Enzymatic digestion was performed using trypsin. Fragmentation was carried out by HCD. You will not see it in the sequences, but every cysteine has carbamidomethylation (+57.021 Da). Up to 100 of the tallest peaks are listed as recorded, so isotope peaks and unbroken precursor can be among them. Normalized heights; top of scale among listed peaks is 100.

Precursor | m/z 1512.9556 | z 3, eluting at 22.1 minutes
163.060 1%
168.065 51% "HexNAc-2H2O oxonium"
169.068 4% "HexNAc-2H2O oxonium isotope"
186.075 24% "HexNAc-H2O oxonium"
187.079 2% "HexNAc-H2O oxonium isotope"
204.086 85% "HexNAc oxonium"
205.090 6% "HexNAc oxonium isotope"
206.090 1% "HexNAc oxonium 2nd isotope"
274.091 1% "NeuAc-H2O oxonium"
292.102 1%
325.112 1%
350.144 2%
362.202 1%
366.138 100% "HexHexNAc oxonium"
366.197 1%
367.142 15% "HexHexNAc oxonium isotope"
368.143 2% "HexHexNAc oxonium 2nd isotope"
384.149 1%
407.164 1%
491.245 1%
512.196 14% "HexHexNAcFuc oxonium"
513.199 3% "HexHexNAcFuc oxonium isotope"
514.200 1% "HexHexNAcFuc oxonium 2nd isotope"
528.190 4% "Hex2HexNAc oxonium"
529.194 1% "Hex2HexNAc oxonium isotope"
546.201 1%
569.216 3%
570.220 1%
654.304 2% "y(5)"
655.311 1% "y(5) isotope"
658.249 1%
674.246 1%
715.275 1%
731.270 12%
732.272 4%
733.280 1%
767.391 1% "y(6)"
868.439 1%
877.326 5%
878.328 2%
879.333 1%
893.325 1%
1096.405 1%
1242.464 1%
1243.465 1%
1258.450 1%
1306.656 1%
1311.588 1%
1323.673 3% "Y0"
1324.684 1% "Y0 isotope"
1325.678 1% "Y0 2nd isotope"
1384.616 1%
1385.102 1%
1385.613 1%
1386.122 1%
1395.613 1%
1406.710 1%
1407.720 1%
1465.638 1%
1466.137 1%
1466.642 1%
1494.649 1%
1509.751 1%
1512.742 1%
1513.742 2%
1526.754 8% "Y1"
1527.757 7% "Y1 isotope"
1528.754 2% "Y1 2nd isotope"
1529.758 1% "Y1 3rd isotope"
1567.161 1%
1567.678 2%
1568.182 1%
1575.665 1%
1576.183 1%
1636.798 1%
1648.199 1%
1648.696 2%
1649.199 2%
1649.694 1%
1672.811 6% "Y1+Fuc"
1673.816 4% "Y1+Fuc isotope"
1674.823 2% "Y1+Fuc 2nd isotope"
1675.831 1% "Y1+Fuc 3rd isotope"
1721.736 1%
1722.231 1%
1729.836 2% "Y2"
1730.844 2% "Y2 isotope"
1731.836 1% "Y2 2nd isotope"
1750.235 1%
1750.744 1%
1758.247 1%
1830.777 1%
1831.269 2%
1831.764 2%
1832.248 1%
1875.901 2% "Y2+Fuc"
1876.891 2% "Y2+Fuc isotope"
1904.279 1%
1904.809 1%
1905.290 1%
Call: IVNETLYENTK plus an N-glycan near 3211 Da; its composition is open, taking the precursor as the M+2 isotope peak [good, 90%]